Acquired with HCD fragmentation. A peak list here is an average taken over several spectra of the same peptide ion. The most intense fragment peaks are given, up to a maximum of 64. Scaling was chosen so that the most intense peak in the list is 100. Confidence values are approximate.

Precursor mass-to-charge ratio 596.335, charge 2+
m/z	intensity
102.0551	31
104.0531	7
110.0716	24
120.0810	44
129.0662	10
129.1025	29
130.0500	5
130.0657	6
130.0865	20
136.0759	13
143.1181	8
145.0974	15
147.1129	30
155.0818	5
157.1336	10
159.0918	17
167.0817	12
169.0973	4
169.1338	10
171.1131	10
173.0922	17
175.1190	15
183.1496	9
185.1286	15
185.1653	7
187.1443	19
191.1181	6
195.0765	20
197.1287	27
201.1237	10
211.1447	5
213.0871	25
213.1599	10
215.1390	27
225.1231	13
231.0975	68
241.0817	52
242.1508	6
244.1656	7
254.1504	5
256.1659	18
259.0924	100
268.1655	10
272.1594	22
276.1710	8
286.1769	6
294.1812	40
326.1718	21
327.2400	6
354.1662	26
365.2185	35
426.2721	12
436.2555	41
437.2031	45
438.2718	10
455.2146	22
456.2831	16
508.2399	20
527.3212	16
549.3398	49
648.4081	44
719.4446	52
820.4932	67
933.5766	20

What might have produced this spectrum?
EEITAVLAAFK
Certainty: firm
Other contenders: none

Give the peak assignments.
147.1129  y1
294.1812  y2
365.2185  y3
436.2555  y4
549.3398  y5
648.4081  y6
719.4446  y7
820.4932  y8
933.5766  y9
259.0924  b2
129.1025  y1-H2O
130.0865  y1-NH3
276.1710  y2-H2O
241.0817  b2-H2O
354.1662  b3-H2O
455.2146  b4-H2O
102.0551  a1
231.0975  a2
143.1181  internal-AV-CO
145.0974  internal-TA-CO
155.0818  internal-TA-H2O
157.1336  internal-LA-CO
171.1131  internal-AV
173.0922  internal-TA
185.1286  internal-LA
185.1653  internal-VL-CO
187.1443  internal-IT-CO
197.1287  internal-IT-H2O
213.1599  internal-VL
215.1390  internal-IT
254.1504  internal-TAV-H2O
256.1659  internal-LAA
268.1655  internal-ITA-H2O
272.1594  internal-TAV
286.1769  internal-ITA
120.0810  immonium F